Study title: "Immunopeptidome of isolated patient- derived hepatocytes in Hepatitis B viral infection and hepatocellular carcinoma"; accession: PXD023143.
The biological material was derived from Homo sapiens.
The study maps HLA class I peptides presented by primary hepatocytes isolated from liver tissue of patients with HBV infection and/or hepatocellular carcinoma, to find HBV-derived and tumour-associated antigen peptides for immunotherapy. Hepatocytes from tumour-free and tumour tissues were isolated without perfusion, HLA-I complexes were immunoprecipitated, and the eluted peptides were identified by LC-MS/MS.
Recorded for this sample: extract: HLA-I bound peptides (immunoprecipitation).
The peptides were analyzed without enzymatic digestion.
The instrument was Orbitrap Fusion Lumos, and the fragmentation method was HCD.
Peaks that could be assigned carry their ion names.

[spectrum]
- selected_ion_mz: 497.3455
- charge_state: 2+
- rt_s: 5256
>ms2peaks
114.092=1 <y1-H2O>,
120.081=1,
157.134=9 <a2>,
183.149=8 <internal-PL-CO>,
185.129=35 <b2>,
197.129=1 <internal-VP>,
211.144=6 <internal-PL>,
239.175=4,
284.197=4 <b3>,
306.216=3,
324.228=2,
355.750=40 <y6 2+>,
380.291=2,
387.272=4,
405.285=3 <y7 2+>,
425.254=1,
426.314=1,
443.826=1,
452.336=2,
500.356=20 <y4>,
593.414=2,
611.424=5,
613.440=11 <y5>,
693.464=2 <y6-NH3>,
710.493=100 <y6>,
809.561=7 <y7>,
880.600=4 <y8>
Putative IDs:
#1 LAVPLRVLL - 0.99
Mods: none; Monoisotopic mass: 992.6746 Da; Mass error: +1.8 ppm; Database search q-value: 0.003; Taxon: Homo sapiens; Residues the ladder does not order: R6-L9